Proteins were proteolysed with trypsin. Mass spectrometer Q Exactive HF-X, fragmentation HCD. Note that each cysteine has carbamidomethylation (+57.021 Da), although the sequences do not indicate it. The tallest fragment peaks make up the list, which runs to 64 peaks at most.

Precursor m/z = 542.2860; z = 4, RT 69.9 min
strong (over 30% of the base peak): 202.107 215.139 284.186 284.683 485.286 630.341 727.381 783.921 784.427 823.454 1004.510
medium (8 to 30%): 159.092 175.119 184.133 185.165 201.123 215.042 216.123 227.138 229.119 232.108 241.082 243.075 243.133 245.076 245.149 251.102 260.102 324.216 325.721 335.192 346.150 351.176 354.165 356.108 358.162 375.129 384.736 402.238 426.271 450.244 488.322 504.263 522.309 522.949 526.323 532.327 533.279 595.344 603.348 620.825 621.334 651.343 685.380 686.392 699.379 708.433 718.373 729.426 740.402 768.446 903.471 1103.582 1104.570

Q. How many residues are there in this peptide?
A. Residues: 19.

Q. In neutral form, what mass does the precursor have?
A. By the relation M = (m/z − 1.00728) × 4, M is 2165.115 Da.

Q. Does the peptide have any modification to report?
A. No.

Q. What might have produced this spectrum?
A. LEEDLLGGVHVTYHDLSLR, confident

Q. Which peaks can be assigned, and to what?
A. 175.119 = y1; 215.139 = a2; 243.133 = b2; 351.176 = internal GGVH; 354.165 = b3-H2O; 358.162 = internal EDL; 488.322 = y4; 522.949 = y14+++; 603.348 = y5; 620.825 = y10++; 718.373 = y13-H2O++; 727.381 = y13++; 740.402 = y6; 783.921 = y14++; 784.427 = y14++ 13C; 903.471 = y7; 1004.510 = y8; 1103.582 = y9

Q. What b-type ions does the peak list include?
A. b2.

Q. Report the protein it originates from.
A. Uncharacterized protein (Esi_0176_0004, D8LGP9), residues 167 to 185.

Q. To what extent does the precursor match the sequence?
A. +1.5 ppm, based on a calculated m/z of 542.2852.